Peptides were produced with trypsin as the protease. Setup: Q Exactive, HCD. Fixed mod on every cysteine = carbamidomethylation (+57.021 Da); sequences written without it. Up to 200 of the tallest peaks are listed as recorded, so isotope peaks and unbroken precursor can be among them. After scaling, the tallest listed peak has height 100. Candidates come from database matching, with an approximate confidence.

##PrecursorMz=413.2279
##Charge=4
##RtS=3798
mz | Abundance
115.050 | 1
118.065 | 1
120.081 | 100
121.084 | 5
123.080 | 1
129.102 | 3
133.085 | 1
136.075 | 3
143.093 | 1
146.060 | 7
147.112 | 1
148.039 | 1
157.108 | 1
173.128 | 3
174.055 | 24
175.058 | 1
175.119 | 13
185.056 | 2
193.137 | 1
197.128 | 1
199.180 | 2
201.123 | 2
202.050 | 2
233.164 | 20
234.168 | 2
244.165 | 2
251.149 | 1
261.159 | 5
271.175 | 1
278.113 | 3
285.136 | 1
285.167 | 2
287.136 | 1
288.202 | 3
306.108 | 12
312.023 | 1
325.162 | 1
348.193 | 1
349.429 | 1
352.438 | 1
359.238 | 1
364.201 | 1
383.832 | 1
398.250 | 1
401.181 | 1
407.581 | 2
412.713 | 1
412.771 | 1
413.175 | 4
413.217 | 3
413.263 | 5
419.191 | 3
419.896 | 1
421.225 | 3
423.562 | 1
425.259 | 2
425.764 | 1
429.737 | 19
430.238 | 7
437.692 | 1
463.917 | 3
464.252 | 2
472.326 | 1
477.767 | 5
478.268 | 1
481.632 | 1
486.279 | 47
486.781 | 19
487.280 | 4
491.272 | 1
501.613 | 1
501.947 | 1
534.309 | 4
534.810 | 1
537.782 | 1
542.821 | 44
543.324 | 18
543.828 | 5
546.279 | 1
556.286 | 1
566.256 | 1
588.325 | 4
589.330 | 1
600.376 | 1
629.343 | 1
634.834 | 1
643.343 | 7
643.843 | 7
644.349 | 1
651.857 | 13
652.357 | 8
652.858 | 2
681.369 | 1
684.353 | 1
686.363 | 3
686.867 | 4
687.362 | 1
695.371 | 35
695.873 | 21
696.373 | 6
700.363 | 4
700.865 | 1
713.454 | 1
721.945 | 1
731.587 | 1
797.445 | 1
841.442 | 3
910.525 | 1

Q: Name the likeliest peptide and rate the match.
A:
- FLSW[Dioxidation]ILNRYHIR (prob. 90%)

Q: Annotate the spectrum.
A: immonium F = 120.081; immonium F 13C = 121.084; immonium Y = 136.075; y1-H2O+ = 157.108; int(LS-CO) = 173.128; y1+ = 175.119; int(LS) = 201.123; a2+ = 233.164; a2+ 13C = 234.168; int(HI) = 251.149; b2+ = 261.159; y2-NH3+ = 271.175; int(SW[Dioxidation]-CO) = 278.113; y2+ = 288.202; int(SW[Dioxidation]) = 306.108; b3+ = 348.193; y5-NH3++ = 364.201; int(LSW[Dioxidation]-H2O) = 401.181; int(LSW[Dioxidation]) = 419.191; y6-NH3++ = 421.225; y3+ = 425.259; y6++ = 429.737; y6++ 13C = 430.238; y10+++ = 463.917; y10+++ 13C = 464.252; y7-NH3++ = 477.767; y7-NH3++ 13C = 478.268; y7++ = 486.279; y7++ 13C = 486.781; y7++ 13C2 = 487.280; y11+++ = 501.613; y11+++ 13C = 501.947; y8-NH3++ = 534.309; y8-NH3++ 13C = 534.810; y8++ = 542.821; y8++ 13C = 543.324; y8++ 13C2 = 543.828; b4+ = 566.256; y4+ = 588.325; y4+ 13C = 589.330; y9-NH3++ = 643.343; y9-NH3++ 13C = 643.843; y9-NH3++ 13C2 = 644.349; y9++ = 651.857; y9++ 13C = 652.357; y9++ 13C2 = 652.858; y10-H2O++ = 686.363; y10-H2O++ 13C = 686.867; y10++ = 695.371; y10++ 13C = 695.873; y10++ 13C2 = 696.373; y6-NH3+ = 841.442

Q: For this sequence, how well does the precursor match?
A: Theory gives m/z 413.2282; the error is then -0.8 ppm.